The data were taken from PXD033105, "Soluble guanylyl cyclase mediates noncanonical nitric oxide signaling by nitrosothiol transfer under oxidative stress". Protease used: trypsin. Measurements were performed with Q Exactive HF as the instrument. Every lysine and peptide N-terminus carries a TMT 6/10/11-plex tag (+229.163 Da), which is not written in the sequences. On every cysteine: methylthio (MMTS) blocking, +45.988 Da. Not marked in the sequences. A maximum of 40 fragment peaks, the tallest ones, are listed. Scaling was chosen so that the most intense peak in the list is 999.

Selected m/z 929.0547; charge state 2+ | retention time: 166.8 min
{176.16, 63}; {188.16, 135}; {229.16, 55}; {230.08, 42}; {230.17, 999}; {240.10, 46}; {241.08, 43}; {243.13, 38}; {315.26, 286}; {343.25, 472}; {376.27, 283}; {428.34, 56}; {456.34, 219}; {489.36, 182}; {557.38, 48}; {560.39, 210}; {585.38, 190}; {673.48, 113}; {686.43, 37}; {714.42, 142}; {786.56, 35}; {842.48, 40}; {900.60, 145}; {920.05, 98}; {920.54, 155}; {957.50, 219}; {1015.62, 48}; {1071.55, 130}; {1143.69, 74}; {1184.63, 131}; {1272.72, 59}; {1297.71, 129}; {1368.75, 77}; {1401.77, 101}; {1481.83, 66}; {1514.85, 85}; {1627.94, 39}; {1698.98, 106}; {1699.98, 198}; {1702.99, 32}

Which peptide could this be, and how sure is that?
LIEEQDNIIALK (very strong, 99%)

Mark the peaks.
230.08: internal DN | 230.17: whole tag | 243.13: internal IE | 315.26: a1 | 343.25: b1 | 376.27: y1 | 428.34: a2 | 456.34: b2 | 489.36: y2 | 557.38: a3 | 560.39: y3 | 585.38: b3 | 673.48: y4 | 686.43: a4 | 714.42: b4 | 786.56: y5 | 842.48: b5 | 900.60: y6 | 920.05: p-H2O²⁺ | 920.54: p-NH3²⁺ | 957.50: b6 | 1015.62: y7 | 1071.55: b7 | 1143.69: y8 | 1184.63: b8 | 1272.72: y9 | 1297.71: b9 | 1368.75: b10 | 1401.77: y10 | 1481.83: b11 | 1514.85: y11

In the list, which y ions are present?
y1, y2, y3, y4, y5, y6, y7, y8, y9, y10 and y11.